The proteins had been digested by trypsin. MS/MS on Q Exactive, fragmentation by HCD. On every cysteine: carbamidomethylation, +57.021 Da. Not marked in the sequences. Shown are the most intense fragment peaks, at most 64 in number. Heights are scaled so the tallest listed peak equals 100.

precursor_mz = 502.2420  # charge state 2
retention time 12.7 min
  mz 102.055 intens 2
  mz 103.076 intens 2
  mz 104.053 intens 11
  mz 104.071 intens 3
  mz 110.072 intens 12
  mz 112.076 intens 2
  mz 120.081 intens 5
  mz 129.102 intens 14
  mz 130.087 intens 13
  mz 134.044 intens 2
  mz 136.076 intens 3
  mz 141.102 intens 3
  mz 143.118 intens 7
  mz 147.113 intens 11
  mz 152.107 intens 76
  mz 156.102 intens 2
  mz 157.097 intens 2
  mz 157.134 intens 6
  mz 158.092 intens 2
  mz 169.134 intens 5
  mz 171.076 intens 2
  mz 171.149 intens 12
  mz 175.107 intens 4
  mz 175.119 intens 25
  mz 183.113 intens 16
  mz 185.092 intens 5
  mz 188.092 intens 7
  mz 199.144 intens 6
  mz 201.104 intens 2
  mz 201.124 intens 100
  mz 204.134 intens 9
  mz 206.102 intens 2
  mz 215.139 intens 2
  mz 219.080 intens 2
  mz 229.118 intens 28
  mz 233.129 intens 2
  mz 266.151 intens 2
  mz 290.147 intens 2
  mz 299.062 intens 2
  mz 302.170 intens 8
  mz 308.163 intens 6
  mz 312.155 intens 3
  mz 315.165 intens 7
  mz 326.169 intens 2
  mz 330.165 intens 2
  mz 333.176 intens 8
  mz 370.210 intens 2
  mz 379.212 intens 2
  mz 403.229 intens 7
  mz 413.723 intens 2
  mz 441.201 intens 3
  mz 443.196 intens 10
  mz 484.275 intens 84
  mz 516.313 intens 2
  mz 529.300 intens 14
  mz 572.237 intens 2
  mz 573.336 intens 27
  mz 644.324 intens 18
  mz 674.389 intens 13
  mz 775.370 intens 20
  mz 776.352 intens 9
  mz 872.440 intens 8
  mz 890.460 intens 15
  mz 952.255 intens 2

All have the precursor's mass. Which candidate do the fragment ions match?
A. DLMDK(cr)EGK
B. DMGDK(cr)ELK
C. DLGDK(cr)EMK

Option A: DLMDK(cr)EGK. Matching b and y ions: 7 for A, 2 for B and 3 for C.

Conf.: high, 99%
Fragment ions: immonium E (102.055), immonium M (104.053), y1-H2O (129.102), y1-NH3 (130.087), y1 (147.113), a2 (201.124), y2 (204.134), b2 (229.118), y3-H2O (315.165), y3 (333.176), MDK(cr) internal (443.196), y4 (529.300), MDK(cr)E internal (572.237), y5 (644.324), y6 (775.370)
Looks chimeric with: LDTTGLIDR, 2+, precursor 502.27. Ions: y1 (175.119), y2 (290.147), b3 (330.165), y3 (403.229), y4 (516.313), y5 (573.336), y8 (890.460)